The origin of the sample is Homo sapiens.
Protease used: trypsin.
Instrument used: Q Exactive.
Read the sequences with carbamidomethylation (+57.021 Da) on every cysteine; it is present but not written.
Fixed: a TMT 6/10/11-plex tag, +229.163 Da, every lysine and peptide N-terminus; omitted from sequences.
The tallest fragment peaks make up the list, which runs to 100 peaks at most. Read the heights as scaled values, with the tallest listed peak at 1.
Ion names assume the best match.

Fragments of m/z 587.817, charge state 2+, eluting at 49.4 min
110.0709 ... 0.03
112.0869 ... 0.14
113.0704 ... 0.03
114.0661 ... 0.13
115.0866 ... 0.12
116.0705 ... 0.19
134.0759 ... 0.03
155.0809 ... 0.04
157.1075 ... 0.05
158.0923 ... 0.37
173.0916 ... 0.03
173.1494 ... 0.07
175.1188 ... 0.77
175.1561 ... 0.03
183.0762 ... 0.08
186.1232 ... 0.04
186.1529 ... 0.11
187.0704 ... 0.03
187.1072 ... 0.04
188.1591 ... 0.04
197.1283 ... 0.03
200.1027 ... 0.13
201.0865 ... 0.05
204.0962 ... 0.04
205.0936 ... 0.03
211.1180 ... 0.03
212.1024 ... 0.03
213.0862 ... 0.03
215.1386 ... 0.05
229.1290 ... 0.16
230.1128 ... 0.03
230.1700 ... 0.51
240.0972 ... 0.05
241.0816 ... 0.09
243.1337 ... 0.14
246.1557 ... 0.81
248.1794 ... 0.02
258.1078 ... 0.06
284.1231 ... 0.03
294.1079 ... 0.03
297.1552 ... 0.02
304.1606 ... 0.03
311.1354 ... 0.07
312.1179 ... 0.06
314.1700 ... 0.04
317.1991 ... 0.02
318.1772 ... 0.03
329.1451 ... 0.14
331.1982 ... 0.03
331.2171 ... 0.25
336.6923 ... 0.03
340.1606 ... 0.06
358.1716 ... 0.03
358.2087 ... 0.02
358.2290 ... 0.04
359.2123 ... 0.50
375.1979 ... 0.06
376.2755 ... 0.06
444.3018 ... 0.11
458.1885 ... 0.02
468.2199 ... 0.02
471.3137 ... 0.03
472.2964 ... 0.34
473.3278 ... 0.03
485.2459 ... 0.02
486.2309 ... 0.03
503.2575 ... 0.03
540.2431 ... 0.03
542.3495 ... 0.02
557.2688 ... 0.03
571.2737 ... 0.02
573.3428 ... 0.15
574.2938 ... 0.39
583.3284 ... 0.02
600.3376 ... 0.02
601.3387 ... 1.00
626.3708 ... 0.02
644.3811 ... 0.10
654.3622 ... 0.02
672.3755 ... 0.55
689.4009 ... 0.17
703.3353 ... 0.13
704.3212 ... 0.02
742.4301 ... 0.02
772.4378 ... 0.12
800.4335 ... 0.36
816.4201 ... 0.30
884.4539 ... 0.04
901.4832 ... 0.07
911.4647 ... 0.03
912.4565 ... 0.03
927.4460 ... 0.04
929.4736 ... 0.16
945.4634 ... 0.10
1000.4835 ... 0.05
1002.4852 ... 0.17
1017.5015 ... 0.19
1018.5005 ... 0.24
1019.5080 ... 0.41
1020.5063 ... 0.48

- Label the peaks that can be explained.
  y1 +R: 175.12
y2 +A: 246.16
y3 +E: 375.20
y4 +Q: 503.26
y5 +A: 574.29
y6 +E: 703.34
y7 +L: 816.42
b1 +E: 359.21
b2 +L: 472.30
b3 +E: 601.34
b4 +A: 672.38
b5 +Q: 800.43
b6 +E: 929.47
y1-18: 157.11
y1-17: 158.09
y2-17: 229.13
y3-17: 358.17
y4-18: 485.25
y4-17: 486.23
y5-17: 557.27
b3-18: 583.33
b4-18: 654.36
b6-18: 911.46
b6-17: 912.46
a1: 331.22
a2: 444.30
a3: 573.34
a4: 644.38
a5: 772.44
a6: 901.48
internal EA-28: 173.09
internal EA-18: 183.08
internal AQ: 200.10
internal EA: 201.09
internal LE-28: 215.14
internal QE-28: 230.11
internal QE-18: 240.10
internal LE: 243.13
internal QE: 258.11
internal EAQ-18: 311.14
internal LEA: 314.17
internal EAQ: 329.15
internal EAQE: 458.19
immonium R-17: 112.09
tag ion: 230.17

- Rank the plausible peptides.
  #1 ELEAQEAR, probability 0.99

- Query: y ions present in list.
  y1, y2, y3, y4, y5, y6 and y7.

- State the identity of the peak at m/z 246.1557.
  Assignment for m/z 246.1557: y2, i.e. the last 2 residues (AR), charge 1+.